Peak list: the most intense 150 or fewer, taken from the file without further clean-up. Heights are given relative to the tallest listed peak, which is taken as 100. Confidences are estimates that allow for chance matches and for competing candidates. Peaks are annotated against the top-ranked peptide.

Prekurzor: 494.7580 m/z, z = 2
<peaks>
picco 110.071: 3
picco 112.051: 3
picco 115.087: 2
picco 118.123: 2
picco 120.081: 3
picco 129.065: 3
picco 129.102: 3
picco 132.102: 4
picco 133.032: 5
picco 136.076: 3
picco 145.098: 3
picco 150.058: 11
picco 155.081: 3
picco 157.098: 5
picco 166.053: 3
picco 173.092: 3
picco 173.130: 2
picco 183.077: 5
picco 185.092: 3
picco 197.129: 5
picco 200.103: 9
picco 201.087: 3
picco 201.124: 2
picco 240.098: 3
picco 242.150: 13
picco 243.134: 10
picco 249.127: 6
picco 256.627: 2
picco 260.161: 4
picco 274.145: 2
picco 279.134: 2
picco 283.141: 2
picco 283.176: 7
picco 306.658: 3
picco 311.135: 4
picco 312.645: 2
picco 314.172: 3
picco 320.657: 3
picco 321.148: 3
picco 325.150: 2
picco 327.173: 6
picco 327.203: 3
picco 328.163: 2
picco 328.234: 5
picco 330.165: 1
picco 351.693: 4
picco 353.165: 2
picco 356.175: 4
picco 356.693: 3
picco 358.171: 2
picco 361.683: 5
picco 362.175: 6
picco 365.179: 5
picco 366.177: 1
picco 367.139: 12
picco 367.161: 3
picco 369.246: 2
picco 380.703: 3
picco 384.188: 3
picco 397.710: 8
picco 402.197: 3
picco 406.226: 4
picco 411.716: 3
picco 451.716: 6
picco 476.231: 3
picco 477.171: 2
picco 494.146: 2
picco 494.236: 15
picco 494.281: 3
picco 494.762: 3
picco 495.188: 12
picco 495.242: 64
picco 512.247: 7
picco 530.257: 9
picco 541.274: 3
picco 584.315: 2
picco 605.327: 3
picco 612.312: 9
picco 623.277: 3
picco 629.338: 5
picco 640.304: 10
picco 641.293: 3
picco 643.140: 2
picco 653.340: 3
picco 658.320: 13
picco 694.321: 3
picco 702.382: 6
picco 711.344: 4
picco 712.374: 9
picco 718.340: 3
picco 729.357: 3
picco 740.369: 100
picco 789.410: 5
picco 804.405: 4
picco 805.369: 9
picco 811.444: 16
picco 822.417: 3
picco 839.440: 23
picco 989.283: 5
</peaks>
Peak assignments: 132.102 = y1 +L, 260.161 = y2 +Q, 789.410 = y7, 200.103 = b2 +QA, 402.197 = b4 +TT, 530.257 = b5 +Q, 658.320 = b6 +Q, 729.357 = b7 +A, 242.150 = y2-H2O, 243.134 = y2-NH3, 314.172 = y3-NH3, 183.077 = b2-NH3, 283.141 = b3-H2O, 384.188 = b4-H2O, 512.247 = b5-H2O, 640.304 = b6-H2O, 641.293 = b6-NH3, 711.344 = b7-H2O
Assignment: QATTQQAQL (confidence 99%)
Modifications: none
Explained intensity: 18%
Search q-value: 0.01
Protein: Nascent polypeptide-associated complex subunit alpha (NACA, Q13765)
Taxon: Homo sapiens
Measured neutral mass: 987.501 Da
Order taken from the database: Q1-A2

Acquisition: Sample source (organism): Homo sapiens. Data were acquired on peptides that had not been treated with a protease. MS used: Orbitrap Ascend.